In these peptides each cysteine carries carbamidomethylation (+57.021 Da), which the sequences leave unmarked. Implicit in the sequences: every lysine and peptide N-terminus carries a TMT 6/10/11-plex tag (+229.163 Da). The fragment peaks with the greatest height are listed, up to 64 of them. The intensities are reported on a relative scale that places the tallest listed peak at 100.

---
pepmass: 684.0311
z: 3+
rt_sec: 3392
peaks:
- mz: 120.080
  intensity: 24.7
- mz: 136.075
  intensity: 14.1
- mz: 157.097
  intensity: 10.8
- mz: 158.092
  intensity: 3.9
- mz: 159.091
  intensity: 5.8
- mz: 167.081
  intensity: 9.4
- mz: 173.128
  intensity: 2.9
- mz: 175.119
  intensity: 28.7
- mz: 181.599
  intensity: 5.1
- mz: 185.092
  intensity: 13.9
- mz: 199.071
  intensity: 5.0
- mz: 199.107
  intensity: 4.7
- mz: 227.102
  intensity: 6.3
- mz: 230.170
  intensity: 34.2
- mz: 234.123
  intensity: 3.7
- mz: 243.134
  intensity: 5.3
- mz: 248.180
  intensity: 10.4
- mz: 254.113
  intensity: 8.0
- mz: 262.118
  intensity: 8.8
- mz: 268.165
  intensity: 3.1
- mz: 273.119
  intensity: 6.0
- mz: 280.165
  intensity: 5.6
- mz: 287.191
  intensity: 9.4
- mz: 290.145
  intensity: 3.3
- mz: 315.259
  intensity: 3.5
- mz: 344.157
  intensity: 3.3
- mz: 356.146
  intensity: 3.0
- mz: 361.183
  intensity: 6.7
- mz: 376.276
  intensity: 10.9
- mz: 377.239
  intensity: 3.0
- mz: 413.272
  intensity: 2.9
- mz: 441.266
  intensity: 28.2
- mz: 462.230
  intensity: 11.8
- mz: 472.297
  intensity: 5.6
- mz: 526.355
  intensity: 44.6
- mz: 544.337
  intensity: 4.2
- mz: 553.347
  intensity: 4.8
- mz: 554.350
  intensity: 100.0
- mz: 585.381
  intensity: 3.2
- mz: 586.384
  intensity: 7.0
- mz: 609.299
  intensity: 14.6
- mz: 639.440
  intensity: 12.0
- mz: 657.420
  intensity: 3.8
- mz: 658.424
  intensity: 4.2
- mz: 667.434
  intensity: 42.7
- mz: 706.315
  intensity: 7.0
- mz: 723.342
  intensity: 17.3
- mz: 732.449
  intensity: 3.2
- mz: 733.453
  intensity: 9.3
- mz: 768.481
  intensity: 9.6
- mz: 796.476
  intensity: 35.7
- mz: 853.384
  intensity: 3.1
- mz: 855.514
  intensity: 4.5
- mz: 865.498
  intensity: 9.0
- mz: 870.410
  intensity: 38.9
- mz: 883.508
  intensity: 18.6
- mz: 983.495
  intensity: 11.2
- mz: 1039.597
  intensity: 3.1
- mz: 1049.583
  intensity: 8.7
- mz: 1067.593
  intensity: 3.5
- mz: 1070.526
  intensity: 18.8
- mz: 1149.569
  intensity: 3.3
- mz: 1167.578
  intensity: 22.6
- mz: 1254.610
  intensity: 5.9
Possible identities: {"GPGLLESPSIFNFTADR": "99%"}
Modifications: only the fixed ones
Calculated monoisotopic mass: 2049.0734 Da
Error: -0.9 ppm
Cleavages seen: 15 of 16
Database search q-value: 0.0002
Taxon: Rattus norvegicus
Measured neutral mass: 2049.071 Da
Ion assignments:
  175.119 y1
  290.145 y2
  361.183 y3
  462.230 y4
  609.299 y5
  723.342 y6
  870.410 y7
  983.495 y8
  1070.526 y9
  1167.578 y10
  1254.610 y11
  287.191 b1
  441.266 b3
  554.350 b4
  667.434 b5
  796.476 b6
  883.508 b7
  1067.593 b9
  158.092 y1-NH3
  273.119 y2-NH3
  344.157 y3-NH3
  706.315 y6-NH3
  853.384 y7-NH3
  1149.569 y10-H2O
  865.498 b7-H2O
  1049.583 b9-H2O
  413.272 a3
  526.355 a4
  639.440 a5
  768.481 a6
  855.514 a7
  1039.597 a9
  157.097 internal SP-CO
  167.081 internal SP-H2O
  185.092 internal SP
  234.123 internal FN-CO
  243.134 internal LE
  262.118 internal FN
  268.165 internal PGL
  120.080 immonium F
  230.170 whole tag

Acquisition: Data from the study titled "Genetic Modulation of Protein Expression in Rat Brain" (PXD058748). Species sampled: Rattus norvegicus. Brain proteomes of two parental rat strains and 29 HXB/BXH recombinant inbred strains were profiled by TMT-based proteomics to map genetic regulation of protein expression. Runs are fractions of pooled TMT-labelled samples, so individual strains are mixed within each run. Sample details: material: whole brain. The proteins had been digested by trypsin. Which instrument and fragmentation? Orbitrap Fusion and HCD.